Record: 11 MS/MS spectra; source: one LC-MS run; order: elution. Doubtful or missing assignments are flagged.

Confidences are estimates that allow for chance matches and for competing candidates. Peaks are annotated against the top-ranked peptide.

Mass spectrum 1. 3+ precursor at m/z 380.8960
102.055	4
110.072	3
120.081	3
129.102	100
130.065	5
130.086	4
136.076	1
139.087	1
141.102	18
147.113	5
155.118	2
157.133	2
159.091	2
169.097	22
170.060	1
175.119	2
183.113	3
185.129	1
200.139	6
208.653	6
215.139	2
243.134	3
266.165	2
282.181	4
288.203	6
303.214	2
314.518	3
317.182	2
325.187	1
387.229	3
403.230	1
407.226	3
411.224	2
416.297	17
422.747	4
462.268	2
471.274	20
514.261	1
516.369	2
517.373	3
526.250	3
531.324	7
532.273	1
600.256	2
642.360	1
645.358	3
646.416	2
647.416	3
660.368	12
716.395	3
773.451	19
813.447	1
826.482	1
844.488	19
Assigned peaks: -
Top candidate: no confident match

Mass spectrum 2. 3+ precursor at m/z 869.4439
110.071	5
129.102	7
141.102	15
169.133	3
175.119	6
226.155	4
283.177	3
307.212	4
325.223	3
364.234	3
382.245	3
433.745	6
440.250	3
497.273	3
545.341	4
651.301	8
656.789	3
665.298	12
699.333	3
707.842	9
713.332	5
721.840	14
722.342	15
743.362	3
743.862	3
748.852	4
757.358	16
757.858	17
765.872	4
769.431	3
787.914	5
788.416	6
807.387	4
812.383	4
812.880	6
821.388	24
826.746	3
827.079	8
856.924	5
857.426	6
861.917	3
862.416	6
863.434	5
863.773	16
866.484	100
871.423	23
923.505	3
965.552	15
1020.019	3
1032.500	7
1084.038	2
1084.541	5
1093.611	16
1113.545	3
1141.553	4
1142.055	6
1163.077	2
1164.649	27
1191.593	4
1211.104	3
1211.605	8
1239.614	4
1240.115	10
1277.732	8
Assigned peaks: y1 +R (175.119); y5 (545.341); y7 +SH (769.431); y8 +P (866.484); y8^2+ (433.745); y9 +V (965.552); y10 +Q (1093.611); y11 +A (1164.649); y12 +L (1277.732); y14^2+ +C[+57.0215]H (787.914); y18^2+ (1084.038); y19^2+ +D (1141.553); y21^2+ +PV (1239.614); y21^3+ (826.746); b2 +KP (226.155); b3 +V (325.223); b4 +D (440.250); b8 (1032.500); b10^2+ +C[+57.0215]H (665.298); b11^2+ +L (721.840); b12^2+ +A (757.358); b13^2+ +Q (821.388); b3-18 (307.212); b10-17^2+ (656.789); b11-17^2+ (713.332); b12-17^2+ (748.852); b13-18^2+ (812.383); b13-17^2+ (812.880); b14-18^2+ (861.917); b14-17^2+ (862.416); prec-18^3+ (863.434); prec-17^3+ (863.773); imm. H (110.071); b11^2+ isotope (722.342); b12^2+ isotope (757.858); y14^2+ isotope (788.416); y21^3+ isotope (827.079); y18^2+ isotope (1084.541); y19^2+ isotope (1142.055); y21^2+ isotope (1240.115)
Top candidate: KPVDEYK[+57.0215]DC[+57.0215]HLAQVPSHTVVAR, 65%; KPVDE[+57.0215]YKDC[+57.0215]HLAQVPSHTVVAR, 5%
Localization is not certain.

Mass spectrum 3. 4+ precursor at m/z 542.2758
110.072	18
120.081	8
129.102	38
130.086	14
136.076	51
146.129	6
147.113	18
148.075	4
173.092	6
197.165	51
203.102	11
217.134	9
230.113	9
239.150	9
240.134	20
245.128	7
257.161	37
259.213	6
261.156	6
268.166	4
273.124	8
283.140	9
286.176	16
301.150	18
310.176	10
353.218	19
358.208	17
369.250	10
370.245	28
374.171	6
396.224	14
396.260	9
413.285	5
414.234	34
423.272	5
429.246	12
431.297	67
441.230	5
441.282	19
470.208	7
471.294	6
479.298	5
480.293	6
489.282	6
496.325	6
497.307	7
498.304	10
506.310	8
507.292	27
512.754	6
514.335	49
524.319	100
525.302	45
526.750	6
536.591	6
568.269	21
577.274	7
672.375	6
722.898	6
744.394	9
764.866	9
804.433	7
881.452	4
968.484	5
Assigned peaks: y1 +K (147.113); y2 +N (261.156); y10^2+ (672.375); y11^2+ +T (722.898); y12^2+ +Y (804.433); y1-18 (129.102); y1-17 (130.086); a2 (203.102); imm. Y (136.076)
Top candidate: TEGDGVYTLNDK[+57.0215]KQWINK, 15%; TEGDGVYTLNDKK[+57.0215]QWINK, 15%
Localization is not certain.

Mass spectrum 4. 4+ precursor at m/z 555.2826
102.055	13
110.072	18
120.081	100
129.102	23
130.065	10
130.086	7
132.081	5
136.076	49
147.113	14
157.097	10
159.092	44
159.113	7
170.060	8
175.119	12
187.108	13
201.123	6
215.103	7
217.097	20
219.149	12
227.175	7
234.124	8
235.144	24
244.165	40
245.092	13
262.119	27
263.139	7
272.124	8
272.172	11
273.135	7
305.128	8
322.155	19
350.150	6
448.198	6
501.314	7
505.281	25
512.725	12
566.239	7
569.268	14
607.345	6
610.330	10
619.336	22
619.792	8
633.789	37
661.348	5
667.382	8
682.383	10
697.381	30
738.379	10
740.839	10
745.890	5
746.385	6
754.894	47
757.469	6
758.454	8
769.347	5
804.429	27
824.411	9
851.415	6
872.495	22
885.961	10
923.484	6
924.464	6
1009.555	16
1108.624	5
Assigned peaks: y1 +R (175.119); y2 +P (272.172); y4 +TK (501.314); y6 +AK[+58.0055] (758.454); y7 +N (872.495); y8 +H (1009.555); y8^2+ (505.281); y9 +V (1108.624); y10^2+ +E (619.336); y12^2+ +GV (697.381); y13^2+ +D (754.894); y14^2+ +V (804.429); y15^2+ +Y (885.961); b2 +FN (262.119); b3 +W (448.198); y10-18^2+ (610.330); y13-18^2+ (745.890); y13-17^2+ (746.385); b2-17 (245.092); a2 (234.124); int(GV-28) (129.102); int(GV) (157.097); int(VD-28) (187.108); int(VD) (215.103); int(YV-28) (235.144); int(YV) (263.139); int(VDG) (272.124); int(WY-28) (322.155); int(WY) (350.150); imm. E (102.055); imm. H (110.072); imm. F (120.081); imm. Y (136.076); imm. W (159.092)
Top candidate: FNWYVDGVEVHNAK[+58.0055]TKPR, 70%

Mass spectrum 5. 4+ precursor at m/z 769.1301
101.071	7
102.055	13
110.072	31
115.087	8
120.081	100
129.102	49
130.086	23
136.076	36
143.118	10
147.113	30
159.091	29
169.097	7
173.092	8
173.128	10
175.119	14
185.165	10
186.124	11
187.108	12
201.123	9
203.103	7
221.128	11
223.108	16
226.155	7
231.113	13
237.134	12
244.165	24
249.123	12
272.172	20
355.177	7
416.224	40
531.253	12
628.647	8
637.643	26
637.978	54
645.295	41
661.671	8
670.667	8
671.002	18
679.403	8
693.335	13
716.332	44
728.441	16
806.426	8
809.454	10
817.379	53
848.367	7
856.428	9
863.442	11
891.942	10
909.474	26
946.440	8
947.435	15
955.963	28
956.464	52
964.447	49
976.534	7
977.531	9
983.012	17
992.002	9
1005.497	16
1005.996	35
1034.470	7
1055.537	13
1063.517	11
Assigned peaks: y1 +R (175.119); y2 +P (272.172); y4 +SG (416.224); y5 +D (531.253); y6 +N (645.295); y7 +A (716.332); y8 +T (817.379); y9 +F (964.447); y10 +V (1063.517); y18^3+ (670.667); b14^2+ (856.428); b15^2+ +A (891.942); b16^2+ +E (956.464); b16^3+ (637.978); b17^2+ +V (1005.996); b17^3+ (671.002); b18^2+ +V (1055.537); y9-18 (946.440); y9-17 (947.435); a2 (223.108); int(TA) (173.092); int(IS-28) (173.128); int(IS) (201.123); int(FT-28) (221.128); int(FT-18) (231.113); int(FT) (249.123); imm. E (102.055); imm. H (110.072); imm. F (120.081); imm. Y (136.076); imm. W (159.091)
Top candidate: SYWK[+58.0055]ALGISPFHEHAEVVFTANDSGPR, 30%

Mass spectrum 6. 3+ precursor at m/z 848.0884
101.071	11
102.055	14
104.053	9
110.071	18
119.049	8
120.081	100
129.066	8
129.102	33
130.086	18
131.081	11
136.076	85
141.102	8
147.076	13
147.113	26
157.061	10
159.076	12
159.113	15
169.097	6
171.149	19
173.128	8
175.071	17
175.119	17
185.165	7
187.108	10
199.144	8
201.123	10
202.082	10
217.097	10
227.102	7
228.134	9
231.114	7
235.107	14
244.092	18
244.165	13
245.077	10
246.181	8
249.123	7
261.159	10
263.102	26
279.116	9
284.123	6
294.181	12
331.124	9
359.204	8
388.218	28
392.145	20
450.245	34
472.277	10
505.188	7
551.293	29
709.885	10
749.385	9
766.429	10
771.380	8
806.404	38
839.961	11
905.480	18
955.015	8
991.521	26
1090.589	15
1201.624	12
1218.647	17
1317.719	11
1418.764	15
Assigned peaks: y1 +K (147.113); y2 +F (294.181); y6 (749.385); y7 +G (806.404); y8 +K[+57.0215] (991.521); y9 +V (1090.589); y10 +Q (1218.647); y11 +V (1317.719); y12 +T (1418.764); y12^2+ (709.885); y13^2+ +L (766.429); y14^2+ +F (839.961); y15^2+ +M (905.480); y16^2+ +V (955.015); b2 +SS (175.071); b5 +SNE (505.188); y1-18 (129.102); y1-17 (130.086); y10-17 (1201.624); b2-18 (157.061); b3-18 (244.092); a2 (147.076); int(TV-28) (173.128); int(TV) (201.123); int(SN) (202.082); int(VQ) (228.134); int(VM) (231.114); int(FL) (261.159); int(MF) (279.116); int(SNE) (331.124); imm. Q (101.071); imm. E (102.055); imm. M (104.053); imm. F (120.081)
Top candidate: SSSNEEVMFLTVQVK[+57.0215]GPTQEFK, 90%

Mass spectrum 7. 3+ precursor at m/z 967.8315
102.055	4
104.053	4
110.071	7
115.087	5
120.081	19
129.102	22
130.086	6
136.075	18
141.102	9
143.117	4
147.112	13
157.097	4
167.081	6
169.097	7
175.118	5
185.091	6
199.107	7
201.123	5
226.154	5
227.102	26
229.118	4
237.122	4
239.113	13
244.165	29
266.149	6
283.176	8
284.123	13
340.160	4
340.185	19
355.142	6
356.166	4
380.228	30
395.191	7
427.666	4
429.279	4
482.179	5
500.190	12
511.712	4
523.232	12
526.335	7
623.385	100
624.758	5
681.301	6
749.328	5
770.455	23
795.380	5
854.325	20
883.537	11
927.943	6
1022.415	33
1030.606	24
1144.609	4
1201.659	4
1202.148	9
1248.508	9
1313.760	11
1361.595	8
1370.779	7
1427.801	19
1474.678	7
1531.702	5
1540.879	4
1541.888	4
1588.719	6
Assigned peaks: y1 +K (147.112); y2 +P (244.165); y3 +K[+57.0215] (429.279); y4 +P (526.335); y5 +P (623.385); y6 +F (770.455); y7 +L (883.537); y8 +F (1030.606); y11 +PSV (1313.760); y12 +G (1370.779); y13 +G (1427.801); y14 +L (1540.879); b2 +TH (239.113); b3 +T (340.160); b4 +C[+57.0215] (500.190); b7 +PPC[+57.0215] (854.325); b7^2+ (427.666); b9 +PA (1022.415); b9^2+ (511.712); b11 +PE (1248.508); b11^2+ (624.758); b12 +L (1361.595); b12^2+ (681.301); b13 +L (1474.678); b14 +G (1531.702); b15 +G (1588.719); y1-18 (129.102); y1-17 (130.086); y2-18 (226.154); y21-17^2+ (1144.609); b4-18 (482.179); int(PA-28) (141.102); int(PS-28) (157.097); int(PS-18) (167.081); int(PA) (169.097); int(PS) (185.091); int(PE-28) (199.107); int(PE) (227.102); int(PAP) (266.149); int(PK[+57.0215]) (283.176); int(PEL) (340.185); int(C[+57.0215]PP) (355.142); int(PPK[+57.0215]) (380.228); int(PAPE) (395.191); int(PPC[+57.0215]PA) (523.232); imm. E (102.055); imm. H (110.071); imm. F (120.081); y14 isotope (1541.888)
Top candidate: THTC[+57.0215]PPC[+57.0215]PAPELLGGPSVFLFPPK[+57.0215]PK, 90%

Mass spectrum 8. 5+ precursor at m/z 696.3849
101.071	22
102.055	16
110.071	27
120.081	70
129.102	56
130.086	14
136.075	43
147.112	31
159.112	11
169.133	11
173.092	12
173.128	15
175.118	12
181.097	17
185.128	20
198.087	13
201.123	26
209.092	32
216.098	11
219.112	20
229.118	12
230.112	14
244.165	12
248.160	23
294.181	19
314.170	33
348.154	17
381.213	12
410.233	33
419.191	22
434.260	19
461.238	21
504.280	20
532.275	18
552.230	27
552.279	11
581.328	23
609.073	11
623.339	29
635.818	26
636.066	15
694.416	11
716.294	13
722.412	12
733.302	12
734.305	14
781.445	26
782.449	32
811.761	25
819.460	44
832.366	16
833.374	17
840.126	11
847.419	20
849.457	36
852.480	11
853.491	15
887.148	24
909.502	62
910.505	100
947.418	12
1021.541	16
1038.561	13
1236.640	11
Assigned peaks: y1 +K (147.112); y2 +F (294.181); y3 +S (381.213); y5 +LE (623.339); y6 +V (722.412); y7 +P (819.460); y7^2+ (410.233); b2 +AT (173.092); b5 +EHL (552.279); b22^3+ (811.761); b23^3+ +L (849.457); b24^3+ +L (887.148); y1-18 (129.102); y1-17 (130.086); int(ALE) (314.170); imm. Q (101.071); imm. E (102.055); imm. H (110.071); imm. F (120.081)
Top candidate: ATEHLSTLSEKAK[+57.0215]PALEDLRQGLLPVLESFK, 15%; ATEHLSTLSEK[+57.0215]AKPALEDLRQGLLPVLESFK, 15%
Localization is not certain.

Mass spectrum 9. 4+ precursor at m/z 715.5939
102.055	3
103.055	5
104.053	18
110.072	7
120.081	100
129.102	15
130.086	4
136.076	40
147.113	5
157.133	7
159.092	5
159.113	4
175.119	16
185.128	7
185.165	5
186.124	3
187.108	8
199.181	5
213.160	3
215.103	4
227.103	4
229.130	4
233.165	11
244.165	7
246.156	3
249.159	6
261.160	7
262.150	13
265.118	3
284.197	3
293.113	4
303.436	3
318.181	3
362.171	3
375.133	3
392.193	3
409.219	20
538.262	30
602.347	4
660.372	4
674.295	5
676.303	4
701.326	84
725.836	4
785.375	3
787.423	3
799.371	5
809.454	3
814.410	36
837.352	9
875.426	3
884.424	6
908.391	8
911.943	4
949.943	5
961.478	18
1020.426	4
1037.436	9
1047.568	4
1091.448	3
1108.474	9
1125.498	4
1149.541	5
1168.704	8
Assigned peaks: y1 +R (175.119); y2 +A (246.156); y3 +Y (409.219); y4 +E (538.262); y5 +Y (701.326); y6 +L (814.410); y7 +F (961.478); y9 +GM (1149.541); b2 +DV (215.103); b3 +C[+57.0215] (375.133); b5 +K[+57.0215]N (674.295); b6 +Y (837.352); b7 +A (908.391); b8 +E (1037.436); b9 +A (1108.474); b11^2+ +KD (676.303); b12^2+ +V (725.836); b13^2+ +F (799.371); b15^2+ +LG (884.424); b16^2+ +M (949.943); y2-17 (229.130); y3-17 (392.193); b9-17 (1091.448); a2 (187.108); int(FL-28) (233.165); int(FL) (261.160); int(YE-28) (265.118); int(YE) (293.113); int(FLG) (318.181); int(DVF) (362.171); imm. E (102.055); imm. M (104.053); imm. F (120.081); imm. Y (136.076)
Top candidate: DVC[+57.0215]K[+57.0215]NYAEAKDVFLGMFLYEYAR, 75%

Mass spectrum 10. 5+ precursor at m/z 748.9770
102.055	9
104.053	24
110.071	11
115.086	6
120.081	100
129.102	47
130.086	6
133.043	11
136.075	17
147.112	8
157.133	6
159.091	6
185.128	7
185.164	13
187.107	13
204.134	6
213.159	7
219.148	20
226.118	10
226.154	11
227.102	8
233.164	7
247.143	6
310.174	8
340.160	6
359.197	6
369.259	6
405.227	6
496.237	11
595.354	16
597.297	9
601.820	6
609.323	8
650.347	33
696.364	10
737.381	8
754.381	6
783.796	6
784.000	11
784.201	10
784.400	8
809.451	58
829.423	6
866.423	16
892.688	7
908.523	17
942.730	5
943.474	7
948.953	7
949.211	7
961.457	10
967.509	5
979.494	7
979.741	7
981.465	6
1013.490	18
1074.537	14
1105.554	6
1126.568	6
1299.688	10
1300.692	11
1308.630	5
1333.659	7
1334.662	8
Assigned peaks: y1 +K (147.112); y2 +Y (310.174); y4 +GE (496.237); y5 +L (609.323); y6 +Q (737.381); y7 +E (866.423); y8 +F (1013.490); y9 +L (1126.568); b2 +VF (247.143); b11 (1333.659); b20^3+ (829.423); y1-18 (129.102); y1-17 (130.086); a2 (219.148); int(PQN) (340.160); imm. E (102.055); imm. F (120.081); imm. C(cam) (133.043); imm. Y (136.075); b11 isotope (1334.662)
Top candidate: VFDEFKPLVEEPQNLIK[+57.0215]QNC[+57.0215]ELFEQLGEYK, 30%

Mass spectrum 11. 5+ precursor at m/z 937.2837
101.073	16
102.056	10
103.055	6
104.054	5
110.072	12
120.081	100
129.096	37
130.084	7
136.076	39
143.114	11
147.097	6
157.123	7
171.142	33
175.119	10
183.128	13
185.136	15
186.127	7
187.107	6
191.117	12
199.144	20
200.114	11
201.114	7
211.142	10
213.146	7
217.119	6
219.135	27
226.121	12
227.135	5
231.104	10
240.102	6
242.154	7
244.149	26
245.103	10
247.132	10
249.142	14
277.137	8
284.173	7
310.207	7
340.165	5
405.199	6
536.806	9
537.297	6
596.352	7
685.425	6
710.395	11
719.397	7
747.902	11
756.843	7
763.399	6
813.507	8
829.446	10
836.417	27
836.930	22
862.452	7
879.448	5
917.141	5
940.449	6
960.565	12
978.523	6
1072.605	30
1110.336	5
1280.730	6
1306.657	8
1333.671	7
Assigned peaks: y1 +R (175.119); y6 (685.425); y7 +Q (813.507); y8 +F (960.565); y11^2+ +EYK[+57.0215] (719.397); y12^2+ +G (747.902); b11 (1333.671); b14^2+ +PQN (836.930); y11-18^2+ (710.395); int(PQN) (340.165); imm. Q (101.073); imm. E (102.056); imm. F (120.081); imm. Y (136.076)
Top candidate: VFDEFKPLVEEPQNLIKQNC[+57.0215]ELFEQLGEYK[+57.0215]FQNALLVR, 15%; VFDEFKPLVEEPQNLIK[+57.0215]QNC[+57.0215]ELFEQLGEYKFQNALLVR, 15%
Localization is not certain.

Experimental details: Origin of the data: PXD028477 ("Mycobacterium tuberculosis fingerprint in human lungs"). The study's record names Homo sapiens and Mycobacterium tuberculosis H37Rv. EBC lyophilised; 35 µg protein in 5% SDS, TCEP/chloroacetamide, S-Trap trypsin digestion; nanoLC C18 50 cm, 60 min gradient, Q Exactive HF-X DDA top12 HCD; Mascot search against human and M. tuberculosis H37Rv. Proteolysis was carried out with trypsin. The instrument used was Q Exactive HF-X.